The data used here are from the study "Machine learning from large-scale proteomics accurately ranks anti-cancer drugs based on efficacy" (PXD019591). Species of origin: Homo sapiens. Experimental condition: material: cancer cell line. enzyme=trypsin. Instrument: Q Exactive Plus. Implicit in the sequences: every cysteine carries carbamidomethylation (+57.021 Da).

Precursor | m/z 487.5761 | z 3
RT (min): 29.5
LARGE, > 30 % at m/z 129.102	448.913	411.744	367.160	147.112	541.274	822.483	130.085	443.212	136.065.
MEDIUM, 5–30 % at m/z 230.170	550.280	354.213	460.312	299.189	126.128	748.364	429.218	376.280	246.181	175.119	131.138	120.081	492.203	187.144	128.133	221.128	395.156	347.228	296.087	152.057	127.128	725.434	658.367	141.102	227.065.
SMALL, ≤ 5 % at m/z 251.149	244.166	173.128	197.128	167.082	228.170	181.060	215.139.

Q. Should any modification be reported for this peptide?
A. Modified: yes (phosphorylation on S3).

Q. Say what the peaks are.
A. 129.102 (y1-H2O) | 130.085 (y1-NH3) | 147.112 (y1) | 227.065 (b2-H2O) | 228.170 (y2-H2O) | 246.181 (y2) | 299.189 (y5++) | 347.228 (y3) | 354.213 (y7-H2O++) | 411.744 (y8++) | 460.312 (y4) | 492.203 (b9-H2O++) | 725.434 (y7) | 822.483 (y8)

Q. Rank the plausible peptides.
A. EDS[+79.9663]VKPGAHLTVK
Confidence: firm

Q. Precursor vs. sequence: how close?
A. Error -0.5 ppm vs. calculated m/z 487.5763.